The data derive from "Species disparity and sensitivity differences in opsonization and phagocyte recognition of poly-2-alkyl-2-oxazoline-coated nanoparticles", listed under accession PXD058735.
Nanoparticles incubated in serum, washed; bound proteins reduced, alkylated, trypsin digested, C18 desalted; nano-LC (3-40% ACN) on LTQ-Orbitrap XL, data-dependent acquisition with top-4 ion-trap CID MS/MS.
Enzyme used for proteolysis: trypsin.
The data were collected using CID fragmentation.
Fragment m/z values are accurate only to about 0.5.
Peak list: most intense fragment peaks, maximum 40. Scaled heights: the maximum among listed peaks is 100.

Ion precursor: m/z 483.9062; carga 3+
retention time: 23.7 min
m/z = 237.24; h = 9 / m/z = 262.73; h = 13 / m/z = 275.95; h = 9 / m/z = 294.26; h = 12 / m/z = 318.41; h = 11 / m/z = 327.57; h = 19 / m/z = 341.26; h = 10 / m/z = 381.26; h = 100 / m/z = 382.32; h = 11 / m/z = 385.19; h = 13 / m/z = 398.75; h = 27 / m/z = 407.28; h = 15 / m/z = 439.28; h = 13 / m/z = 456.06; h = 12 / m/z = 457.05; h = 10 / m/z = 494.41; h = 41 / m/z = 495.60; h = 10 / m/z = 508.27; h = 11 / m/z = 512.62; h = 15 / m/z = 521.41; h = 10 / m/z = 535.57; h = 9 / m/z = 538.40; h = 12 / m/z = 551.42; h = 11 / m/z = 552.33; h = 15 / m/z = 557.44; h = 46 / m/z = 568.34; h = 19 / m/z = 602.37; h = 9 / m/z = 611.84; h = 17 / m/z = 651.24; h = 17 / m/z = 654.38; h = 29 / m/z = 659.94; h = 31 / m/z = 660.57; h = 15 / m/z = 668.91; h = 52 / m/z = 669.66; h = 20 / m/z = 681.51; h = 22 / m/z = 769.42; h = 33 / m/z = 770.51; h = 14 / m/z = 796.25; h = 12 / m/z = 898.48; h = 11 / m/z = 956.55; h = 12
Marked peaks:
ion	m/z
y2 +FK	294.26
y3 +S	381.26
y4 +I	494.41
y5 +C[Carbamidomethyl]	654.38
y6 +D	769.42
y6^2+	385.19
y7 +E	898.48
y11^2+	668.91
b4	439.28
b5 +L	552.33
b6 +E	681.51
b6^2+	341.26
b7^2+ +D	398.75
b8 +C[Carbamidomethyl]	956.55
b9^2+ +I	535.57
y11-H2O^2+	659.94
y3 iso1	382.32
y4 iso1	495.60
y6 iso1	770.51
Putative IDs:
- ISHTLEDC[Carbamidomethyl]ISFK (firm)
Formula: C63H100N16O21S | Share of listed intensity explained: 60% | Measured neutral mass: 1448.697 Da | Order not fixed by the main ion series: S2-T4, F11-K12